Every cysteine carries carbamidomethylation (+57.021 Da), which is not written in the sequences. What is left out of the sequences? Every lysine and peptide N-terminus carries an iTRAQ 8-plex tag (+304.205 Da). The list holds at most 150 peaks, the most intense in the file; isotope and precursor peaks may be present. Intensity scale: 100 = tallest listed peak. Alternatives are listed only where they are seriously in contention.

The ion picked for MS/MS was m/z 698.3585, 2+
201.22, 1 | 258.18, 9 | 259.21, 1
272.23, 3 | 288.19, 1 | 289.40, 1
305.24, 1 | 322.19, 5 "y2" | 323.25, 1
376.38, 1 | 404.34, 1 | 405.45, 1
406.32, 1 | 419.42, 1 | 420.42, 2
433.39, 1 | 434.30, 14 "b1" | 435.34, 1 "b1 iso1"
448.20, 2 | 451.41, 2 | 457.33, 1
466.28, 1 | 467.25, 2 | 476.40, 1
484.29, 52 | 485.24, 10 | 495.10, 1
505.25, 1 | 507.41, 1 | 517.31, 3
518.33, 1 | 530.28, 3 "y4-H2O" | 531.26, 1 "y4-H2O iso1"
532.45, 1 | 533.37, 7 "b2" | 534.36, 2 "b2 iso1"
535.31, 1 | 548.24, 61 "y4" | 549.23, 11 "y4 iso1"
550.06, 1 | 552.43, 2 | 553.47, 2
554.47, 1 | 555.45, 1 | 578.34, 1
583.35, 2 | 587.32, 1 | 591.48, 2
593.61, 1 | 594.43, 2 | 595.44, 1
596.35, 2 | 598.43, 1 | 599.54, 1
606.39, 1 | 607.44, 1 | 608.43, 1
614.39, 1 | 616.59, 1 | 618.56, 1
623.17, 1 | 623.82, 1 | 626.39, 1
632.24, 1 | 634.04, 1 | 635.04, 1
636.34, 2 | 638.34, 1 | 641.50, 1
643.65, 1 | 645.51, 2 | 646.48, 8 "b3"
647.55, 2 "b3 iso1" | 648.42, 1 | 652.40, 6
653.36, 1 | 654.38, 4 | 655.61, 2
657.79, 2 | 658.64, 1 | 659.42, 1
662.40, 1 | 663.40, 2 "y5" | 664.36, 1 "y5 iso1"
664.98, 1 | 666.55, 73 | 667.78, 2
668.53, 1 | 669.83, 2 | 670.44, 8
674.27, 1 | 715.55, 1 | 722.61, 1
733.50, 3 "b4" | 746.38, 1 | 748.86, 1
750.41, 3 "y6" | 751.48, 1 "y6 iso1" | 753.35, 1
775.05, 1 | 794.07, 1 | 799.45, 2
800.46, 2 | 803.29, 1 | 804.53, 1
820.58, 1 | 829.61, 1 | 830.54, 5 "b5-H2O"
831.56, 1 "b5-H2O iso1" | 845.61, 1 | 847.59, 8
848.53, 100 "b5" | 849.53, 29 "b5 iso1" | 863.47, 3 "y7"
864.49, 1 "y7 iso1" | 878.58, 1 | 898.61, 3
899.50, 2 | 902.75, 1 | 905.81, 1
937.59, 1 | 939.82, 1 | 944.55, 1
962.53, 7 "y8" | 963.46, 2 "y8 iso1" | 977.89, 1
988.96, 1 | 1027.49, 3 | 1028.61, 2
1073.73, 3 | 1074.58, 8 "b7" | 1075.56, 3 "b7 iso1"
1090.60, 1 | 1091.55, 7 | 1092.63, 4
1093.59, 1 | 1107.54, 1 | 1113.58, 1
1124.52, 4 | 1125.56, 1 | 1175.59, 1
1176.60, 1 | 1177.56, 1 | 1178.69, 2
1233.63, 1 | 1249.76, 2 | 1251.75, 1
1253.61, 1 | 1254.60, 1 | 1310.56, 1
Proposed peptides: {"EVLSDPEM[Oxidation]R": "99%"}
Modifications: oxidation on M8 | Formula: C51[13C]7H98N15[15N]O21S | Calculated mass: 1394.7018 Da | Share of listed intensity explained: 47% | Cleavages seen: 6 of 8 | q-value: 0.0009 | Neutral mass: 1394.702 Da | Stretches of unproven order: P6-E7, M8-R9

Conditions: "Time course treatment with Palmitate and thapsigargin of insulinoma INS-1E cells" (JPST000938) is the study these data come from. Organism of origin: Rattus rattus. Sample conditions: material: INS-1E insulinoma cells; strain: INS-1E. The peptides result from digestion with trypsin. Measured on LTQ Orbitrap Velos (CID). MS2 resolution: low (0.5 m/z tolerance).